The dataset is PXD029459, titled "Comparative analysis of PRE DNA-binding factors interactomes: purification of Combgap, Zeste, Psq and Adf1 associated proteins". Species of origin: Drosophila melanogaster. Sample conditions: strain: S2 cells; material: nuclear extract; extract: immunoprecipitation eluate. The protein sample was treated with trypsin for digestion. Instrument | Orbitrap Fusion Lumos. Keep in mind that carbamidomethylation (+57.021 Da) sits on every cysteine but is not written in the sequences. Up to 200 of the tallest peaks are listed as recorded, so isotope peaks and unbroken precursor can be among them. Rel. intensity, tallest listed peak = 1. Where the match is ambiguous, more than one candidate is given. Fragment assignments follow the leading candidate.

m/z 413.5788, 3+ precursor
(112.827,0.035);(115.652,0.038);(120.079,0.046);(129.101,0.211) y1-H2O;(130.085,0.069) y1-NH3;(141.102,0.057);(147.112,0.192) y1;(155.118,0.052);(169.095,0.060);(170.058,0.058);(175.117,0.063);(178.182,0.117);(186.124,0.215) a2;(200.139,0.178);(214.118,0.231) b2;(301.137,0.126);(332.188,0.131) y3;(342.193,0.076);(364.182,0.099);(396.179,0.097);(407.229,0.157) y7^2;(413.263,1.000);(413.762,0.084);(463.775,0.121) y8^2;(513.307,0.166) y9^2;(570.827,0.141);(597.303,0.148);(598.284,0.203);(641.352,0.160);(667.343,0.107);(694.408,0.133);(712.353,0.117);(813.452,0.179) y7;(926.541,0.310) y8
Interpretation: VNVLIRPDGQK
Confidence: 99%
Modifications: none
Molecular formula: C54H95N17O16
Theoretical neutral mass: 1237.7143 Da
Mass error: +0.2 ppm
Species: Drosophila melanogaster
Precursor neutral mass: 1237.715 Da
Residues the ladder does not order: V1-N2, I5-D8, G9-Q10